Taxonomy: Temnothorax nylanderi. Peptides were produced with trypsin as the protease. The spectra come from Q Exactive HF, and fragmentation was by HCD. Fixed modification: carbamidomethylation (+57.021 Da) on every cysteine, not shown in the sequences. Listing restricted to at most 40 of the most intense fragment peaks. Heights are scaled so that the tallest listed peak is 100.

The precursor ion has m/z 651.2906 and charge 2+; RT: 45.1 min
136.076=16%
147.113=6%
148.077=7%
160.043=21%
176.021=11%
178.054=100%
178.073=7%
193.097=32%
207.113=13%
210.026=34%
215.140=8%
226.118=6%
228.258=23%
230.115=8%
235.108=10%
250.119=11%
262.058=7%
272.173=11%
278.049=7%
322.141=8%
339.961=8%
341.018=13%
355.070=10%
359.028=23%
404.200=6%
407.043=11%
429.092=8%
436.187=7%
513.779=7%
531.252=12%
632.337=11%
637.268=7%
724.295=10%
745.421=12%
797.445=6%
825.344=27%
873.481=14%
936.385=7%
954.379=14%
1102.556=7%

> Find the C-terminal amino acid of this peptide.
Lysine, symbol K.

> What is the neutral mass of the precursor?
Neutral mass: 1300.567 Da; formula: (m/z − 1.00728) × 2.

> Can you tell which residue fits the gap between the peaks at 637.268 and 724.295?
Between the peaks lies a gap of 87.027, matching serine (S), for which the residue mass is 87.032.

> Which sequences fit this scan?
1) FSLETSSNCEK | confident, 99%

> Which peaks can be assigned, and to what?
* 147.113 = y1
* 207.113 = a2
* 235.108 = b2
* 436.187 = y3
* 637.268 = y5
* 724.295 = y6
* 825.344 = y7
* 936.385 = y8-H2O
* 954.379 = y8

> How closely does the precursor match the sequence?
Calculation gives m/z 651.2875, hence an error of +4.7 ppm.

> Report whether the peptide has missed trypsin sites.
None present.